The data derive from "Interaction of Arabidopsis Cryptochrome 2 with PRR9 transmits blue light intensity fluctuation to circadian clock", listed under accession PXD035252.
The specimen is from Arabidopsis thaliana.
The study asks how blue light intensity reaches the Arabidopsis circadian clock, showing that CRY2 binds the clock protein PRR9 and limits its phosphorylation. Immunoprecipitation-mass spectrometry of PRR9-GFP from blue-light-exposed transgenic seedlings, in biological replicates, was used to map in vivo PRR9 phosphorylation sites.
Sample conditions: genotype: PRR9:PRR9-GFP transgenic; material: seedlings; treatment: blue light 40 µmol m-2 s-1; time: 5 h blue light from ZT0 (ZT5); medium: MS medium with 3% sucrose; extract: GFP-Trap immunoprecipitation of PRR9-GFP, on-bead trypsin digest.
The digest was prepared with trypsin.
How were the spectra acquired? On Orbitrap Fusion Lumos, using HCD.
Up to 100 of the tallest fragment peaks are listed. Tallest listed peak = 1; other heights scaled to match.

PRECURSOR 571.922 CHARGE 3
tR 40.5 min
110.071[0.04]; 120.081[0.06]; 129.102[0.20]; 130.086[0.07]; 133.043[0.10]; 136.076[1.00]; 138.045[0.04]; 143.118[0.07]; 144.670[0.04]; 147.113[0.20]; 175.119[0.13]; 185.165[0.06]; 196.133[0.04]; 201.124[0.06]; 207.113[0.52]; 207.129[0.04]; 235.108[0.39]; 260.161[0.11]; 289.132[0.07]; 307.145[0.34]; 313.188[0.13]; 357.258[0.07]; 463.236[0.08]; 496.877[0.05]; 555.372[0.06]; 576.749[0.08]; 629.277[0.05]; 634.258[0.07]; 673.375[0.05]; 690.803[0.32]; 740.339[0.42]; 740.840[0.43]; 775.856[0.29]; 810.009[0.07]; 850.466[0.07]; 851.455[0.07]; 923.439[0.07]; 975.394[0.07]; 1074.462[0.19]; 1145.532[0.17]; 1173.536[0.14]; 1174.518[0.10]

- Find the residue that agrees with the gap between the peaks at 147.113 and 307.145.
  A difference of 160.032 is observed; it matches cysteine (C) with carbamidomethylation, residue mass 160.031.

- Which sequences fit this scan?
  YAVIDRDEEC[+57.0215]GVC[+57.0215]K
Confidence: 0.99
Also possible: none in contention

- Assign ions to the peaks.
  129.10 is y1-18, 130.09 is y1-17, 133.04 is immonium C(cam), 136.08 is immonium Y, 147.11 is y1, 207.11 is a2, 235.11 is b2, 307.15 is y2, 463.24 is y4, 576.75 is y9^2, 634.26 is y10^2, 690.80 is y11^2, 740.34 is y12^2, 740.84 is y12^2 isotope, 775.86 is y13^2, 1074.46 is b9-17

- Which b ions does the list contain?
  b2.

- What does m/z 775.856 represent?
  The peak at m/z 775.856 is the ion y13^2, which here means the last 13 residues (AVIDRDEECGVCK), charge 2+.